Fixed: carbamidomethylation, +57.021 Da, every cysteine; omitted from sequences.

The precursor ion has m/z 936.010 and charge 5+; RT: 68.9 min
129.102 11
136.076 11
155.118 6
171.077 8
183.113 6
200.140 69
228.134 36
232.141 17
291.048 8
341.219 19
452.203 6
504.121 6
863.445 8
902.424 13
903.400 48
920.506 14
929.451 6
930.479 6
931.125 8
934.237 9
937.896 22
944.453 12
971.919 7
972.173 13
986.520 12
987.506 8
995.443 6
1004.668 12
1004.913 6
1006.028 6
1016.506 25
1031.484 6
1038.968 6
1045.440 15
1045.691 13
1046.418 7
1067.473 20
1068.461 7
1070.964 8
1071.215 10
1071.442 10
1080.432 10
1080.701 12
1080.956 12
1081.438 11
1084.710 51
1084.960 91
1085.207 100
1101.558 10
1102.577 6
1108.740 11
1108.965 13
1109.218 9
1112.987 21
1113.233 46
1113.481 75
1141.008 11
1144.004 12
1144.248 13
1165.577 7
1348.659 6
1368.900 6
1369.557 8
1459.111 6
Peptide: NLIGTYMCICGPGYQRRPDGEGCIDENECQTKPGICEN(+0.98)GR (prob. 55%)
Measured neutral mass: 4675.014 Da
Peak identities:
136.076 → imm Y
200.140 → a2
228.134 → b2
232.141 → y2
341.219 → b3
452.203 → y8++
903.400 → y8

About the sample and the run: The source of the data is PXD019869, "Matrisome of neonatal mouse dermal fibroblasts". The sample derives from Mus musculus. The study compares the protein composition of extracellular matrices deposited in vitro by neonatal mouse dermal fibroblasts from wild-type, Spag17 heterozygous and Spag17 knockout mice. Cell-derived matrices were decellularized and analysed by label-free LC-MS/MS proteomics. Recorded for this sample: material: extracellular matrix deposited by neonatal dermal fibroblasts; genotype: Spag17 heterozygous; extract: decellularized matrix, urea solubilized, deglycosylated, Lys-C/trypsin digest. Cleaved with trypsin. Acquired on LTQ Orbitrap Velos.